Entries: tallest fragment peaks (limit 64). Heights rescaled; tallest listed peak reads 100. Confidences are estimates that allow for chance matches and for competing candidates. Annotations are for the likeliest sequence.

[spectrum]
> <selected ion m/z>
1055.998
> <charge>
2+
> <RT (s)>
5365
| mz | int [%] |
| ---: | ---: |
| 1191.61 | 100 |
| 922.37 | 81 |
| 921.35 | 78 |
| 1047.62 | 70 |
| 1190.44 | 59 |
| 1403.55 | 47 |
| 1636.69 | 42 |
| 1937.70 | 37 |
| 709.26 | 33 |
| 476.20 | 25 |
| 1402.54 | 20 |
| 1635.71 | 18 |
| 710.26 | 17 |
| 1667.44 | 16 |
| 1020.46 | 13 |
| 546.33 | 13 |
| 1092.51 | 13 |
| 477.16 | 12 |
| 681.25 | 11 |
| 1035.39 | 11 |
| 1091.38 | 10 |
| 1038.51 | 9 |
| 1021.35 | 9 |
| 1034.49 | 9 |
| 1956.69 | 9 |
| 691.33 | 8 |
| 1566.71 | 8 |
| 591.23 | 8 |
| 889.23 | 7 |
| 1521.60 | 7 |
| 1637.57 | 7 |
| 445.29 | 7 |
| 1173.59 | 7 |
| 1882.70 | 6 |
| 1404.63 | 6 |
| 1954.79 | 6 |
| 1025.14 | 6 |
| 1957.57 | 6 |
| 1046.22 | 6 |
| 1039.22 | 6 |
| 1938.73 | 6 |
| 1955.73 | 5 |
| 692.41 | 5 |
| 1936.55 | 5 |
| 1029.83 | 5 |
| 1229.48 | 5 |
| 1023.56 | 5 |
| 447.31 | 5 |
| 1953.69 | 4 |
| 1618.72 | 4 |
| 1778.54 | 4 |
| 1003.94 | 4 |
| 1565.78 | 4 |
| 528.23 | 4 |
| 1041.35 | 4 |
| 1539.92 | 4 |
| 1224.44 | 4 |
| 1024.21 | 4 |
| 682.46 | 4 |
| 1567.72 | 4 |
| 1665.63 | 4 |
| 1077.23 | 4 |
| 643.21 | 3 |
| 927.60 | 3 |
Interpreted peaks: 476.20 = y3+ +WDR, 591.23 = y4+ +D, 1034.49 = y8+, 1091.38 = y9+ +G, 1190.44 = y10+ +V, 1402.54 = y12+ +PD, 445.29 = b2+ +[+229.1629]-SQ, 709.26 = b4+ +TY, 1020.46 = b7+ +PDV, 1635.71 = b13+, 528.23 = b3-H2O+, 691.33 = b4-H2O+, 1618.72 = b13-NH3+, 681.25 = a4+, 546.33 = b3+ or y9++, 921.35 = y7+ or b6+, 710.26 = b4+ isotope, 1021.35 = b7+ isotope
Match: [+229.1629]-SQTYPDVGLSNEDWDR (high, 99%)
Mods: a TMT 6/10/11-plex tag on the N-terminus
Formula: C88[13C]4H136N23[15N]O33
Explained intensity: 36%
Bond coverage: 7 of 15
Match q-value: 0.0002
Protein: Glutamate receptor-interacting protein 1 (Grip1, Q925T6)
Position in protein: 853-868

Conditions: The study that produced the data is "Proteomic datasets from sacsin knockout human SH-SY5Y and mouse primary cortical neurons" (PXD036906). The origin of the sample is Mus musculus. Proteins were proteolysed with trypsin. The method of fragmentation was CID. Fragments were measured at unit resolution, so match them within 0.5 m/z.